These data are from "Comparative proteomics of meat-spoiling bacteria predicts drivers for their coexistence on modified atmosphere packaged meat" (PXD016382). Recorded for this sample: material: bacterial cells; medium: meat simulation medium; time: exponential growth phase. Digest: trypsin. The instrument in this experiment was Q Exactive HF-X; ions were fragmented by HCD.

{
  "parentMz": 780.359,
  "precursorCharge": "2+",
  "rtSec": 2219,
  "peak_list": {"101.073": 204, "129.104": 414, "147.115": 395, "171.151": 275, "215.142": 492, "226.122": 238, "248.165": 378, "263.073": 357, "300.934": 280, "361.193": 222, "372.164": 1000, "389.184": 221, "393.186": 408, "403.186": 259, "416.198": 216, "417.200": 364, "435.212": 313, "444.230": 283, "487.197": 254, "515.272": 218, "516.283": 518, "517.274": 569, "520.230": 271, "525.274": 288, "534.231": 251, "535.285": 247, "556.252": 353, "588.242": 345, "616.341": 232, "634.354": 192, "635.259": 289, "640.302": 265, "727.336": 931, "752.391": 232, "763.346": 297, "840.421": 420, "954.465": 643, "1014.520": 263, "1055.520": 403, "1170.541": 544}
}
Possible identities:
#1 ELM[+15.9949]DTNLSDNYTK (prob. 0.99)
Modified residues: oxidation on M3; Molecular formula: C64H102N16O27S; Share of listed intensity explained: 50%; Cleavages seen: 9 of 12; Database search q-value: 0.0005; Protein's organism: Brochothrix thermosphacta; Precursor neutral mass: 1558.703 Da
Peaks accounted for: 147.115: y1; 248.165: y2; 525.274: y4; 640.302: y5; 727.336: y6; 840.421: y7; 954.465: y8; 1055.520: y9; 1170.541: y10; 129.104: y1-H2O; 372.164: b3-H2O; 487.197: b4-H2O; 588.242: b5-H2O; 215.142: a2; 263.073: int. M[+15.9949]D